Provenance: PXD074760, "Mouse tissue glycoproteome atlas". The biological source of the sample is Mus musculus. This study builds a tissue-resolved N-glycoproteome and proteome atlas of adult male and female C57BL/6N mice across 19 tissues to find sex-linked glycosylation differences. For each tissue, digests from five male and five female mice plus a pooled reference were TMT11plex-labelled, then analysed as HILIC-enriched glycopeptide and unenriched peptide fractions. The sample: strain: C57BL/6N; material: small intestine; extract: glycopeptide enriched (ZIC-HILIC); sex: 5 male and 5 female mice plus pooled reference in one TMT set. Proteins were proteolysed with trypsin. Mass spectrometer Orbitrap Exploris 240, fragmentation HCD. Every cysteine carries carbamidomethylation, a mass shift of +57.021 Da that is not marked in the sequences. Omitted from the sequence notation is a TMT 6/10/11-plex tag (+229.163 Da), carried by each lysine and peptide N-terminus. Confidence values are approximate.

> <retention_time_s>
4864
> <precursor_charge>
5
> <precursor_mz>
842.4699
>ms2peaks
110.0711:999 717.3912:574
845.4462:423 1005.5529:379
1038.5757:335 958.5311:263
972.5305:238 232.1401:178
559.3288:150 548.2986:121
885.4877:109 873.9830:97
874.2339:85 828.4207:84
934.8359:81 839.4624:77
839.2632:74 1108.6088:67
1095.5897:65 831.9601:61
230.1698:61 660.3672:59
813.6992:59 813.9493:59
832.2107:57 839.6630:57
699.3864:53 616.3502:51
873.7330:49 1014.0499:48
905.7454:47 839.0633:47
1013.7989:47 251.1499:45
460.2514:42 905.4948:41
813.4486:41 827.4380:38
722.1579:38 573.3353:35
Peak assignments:
232.1401,y2
460.2514,y4
573.3353,y5
660.3672,y6
845.4462,y8
958.5311,y9
1095.5897,y10
548.2986,y10^2
1108.6088,y27^3
559.3288,b3
616.3502,b4
717.3912,b5
885.4877,b7
934.8359,b21^3
972.5305,b22^3
1005.5529,b23^3
1038.5757,b24^3
827.4380,y8-H2O
828.4207,y8-NH3
699.3864,b5-H2O
839.0633,precursor-NH3^5
251.1499,int HL
110.0711,imm. H
230.1698,whole tag
839.2632,precursor-NH3^5 M+1
839.4624,precursor-NH3^5 M+2
839.6630,precursor-NH3^5 M+3
Top hit: TLDGTPAPNIDKTELVERTEYLVVHLQGSLVEGR
Probability correct: 0.85
PTMs: only the fixed ones; Elemental formula: C180[13C]8H309N47[15N]2O59; Monoisotopic mass: 4207.2894 Da; Explained intensity: 87%; Protein match: Aminopeptidase N (Anpep, P97449); Location: 141-174; Organism: Mus musculus; Precursor neutral mass: 4207.313 Da